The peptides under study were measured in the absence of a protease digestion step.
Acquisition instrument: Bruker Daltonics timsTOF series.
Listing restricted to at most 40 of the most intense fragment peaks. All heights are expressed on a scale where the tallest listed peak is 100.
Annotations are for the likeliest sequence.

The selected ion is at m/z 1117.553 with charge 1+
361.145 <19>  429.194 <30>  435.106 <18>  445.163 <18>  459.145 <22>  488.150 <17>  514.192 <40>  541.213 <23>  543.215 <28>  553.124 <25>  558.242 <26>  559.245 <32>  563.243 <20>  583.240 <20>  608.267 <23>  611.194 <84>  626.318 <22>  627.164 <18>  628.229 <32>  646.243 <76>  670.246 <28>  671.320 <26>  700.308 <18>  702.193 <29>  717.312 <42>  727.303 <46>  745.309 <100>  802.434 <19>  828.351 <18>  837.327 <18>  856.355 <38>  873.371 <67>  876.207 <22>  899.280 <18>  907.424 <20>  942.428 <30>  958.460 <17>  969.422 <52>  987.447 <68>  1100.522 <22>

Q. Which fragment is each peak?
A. 802.434 -> y7, 445.163 -> b3 +WEE, 646.243 -> b5 +SN, 745.309 -> b6 +V, 873.371 -> b7 +Q, 514.192 -> b4-H2O, 628.229 -> b5-H2O, 727.303 -> b6-H2O, 856.355 -> b7-NH3, 969.422 -> b8-NH3, 717.312 -> a6, 1100.522 -> p-NH3

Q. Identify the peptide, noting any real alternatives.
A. WEESNVQIL 99%

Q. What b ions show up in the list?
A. b3, b5, b6 and b7.